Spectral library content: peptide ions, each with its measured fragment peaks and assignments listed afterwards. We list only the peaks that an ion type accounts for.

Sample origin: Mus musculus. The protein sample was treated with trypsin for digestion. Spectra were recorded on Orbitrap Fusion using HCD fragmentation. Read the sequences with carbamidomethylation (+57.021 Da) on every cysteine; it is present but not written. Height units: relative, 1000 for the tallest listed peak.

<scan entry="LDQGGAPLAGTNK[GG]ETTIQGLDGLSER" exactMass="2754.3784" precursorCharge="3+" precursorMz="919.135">
<mzs>101.0704 175.1181 183.1488 201.1232 211.1435 282.1812 391.1915 414.2009 524.2473 542.2572 561.2997 676.3215 789.4050 846.4313 956.4780 957.4655 974.4904 1002.5138 1087.5696 1098.5641 1099.0601 1107.5745 1188.6213 1289.6686 1418.7162</mzs>
<intensities>135 157 135 111 183 116 218 116 157 185 699 368 107 1000 122 281 983 128 441 186 325 755 439 566 288</intensities>
<ion>"immonium Q" "y1" "internal-PL-CO" "a2" "internal-PL" "internal-APL" "y3" "b4" "b6-H2O" "b6" "y5" "y6" "y7" "y8" "y9-H2O" "y9-NH3" "y9" "y18²⁺" "y10" "y20-H2O²⁺" "y20-NH3²⁺" "y20²⁺" "y11" "y12" "y13"</ion>
</scan>
How sure: confident, 99%

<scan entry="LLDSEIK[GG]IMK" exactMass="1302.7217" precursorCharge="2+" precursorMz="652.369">
<mzs>129.1018 130.0859 147.1128 199.1805 201.1230 227.1755 229.1182 278.1535 314.0977 332.1089 356.2274 391.2365 445.1925 487.2704 633.3755 746.4557 875.5057 962.5336 1059.5435 1077.5605</mzs>
<intensities>106 55 152 714 90 221 65 64 63 122 92 77 73 66 218 138 126 352 59 1000</intensities>
<ion>"y1-H2O" "y1-NH3" "y1" "a2" "internal-LD-CO" "b2" "internal-LD" "y2" "internal-DSE-H2O" "internal-DSE" "internal-IK[GG]" "y3" "internal-LDSE" "internal-K[GG]IM" "y4" "y5" "y6" "y7" "y8-H2O" "y8"</ion>
</scan>
How sure: confident, 99%

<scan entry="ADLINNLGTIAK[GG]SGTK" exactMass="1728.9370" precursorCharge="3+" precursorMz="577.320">
<mzs>159.0762 187.0715 199.1805 200.1392 227.1751 228.1340 229.0935 272.1598 300.1550 305.1809 342.1758 392.2137 455.2632 634.3525 641.3278 650.3591 650.8500 659.3628 705.3892 818.4734 919.5198 958.5313 976.5424 1071.6200 1089.6276 1203.6702 1317.7135</mzs>
<intensities>150 188 158 60 50 130 282 56 261 67 233 266 66 265 63 53 86 55 671 320 239 223 1000 56 216 81 64</intensities>
<ion>"a2" "b2" "internal-LI-CO" "internal-IN-CO" "internal-LI" "internal-IN" "internal-NN" "a3" "b3" "y3" "internal-INN" "y4" "internal-LINN" "y5" "b6" "y12-H2O²⁺" "y12-NH3²⁺" "y12²⁺" "y6" "y7" "y8" "y9-H2O" "y9" "y10-H2O" "y10" "y11" "y12"</ion>
</scan>
How sure: confident, 99%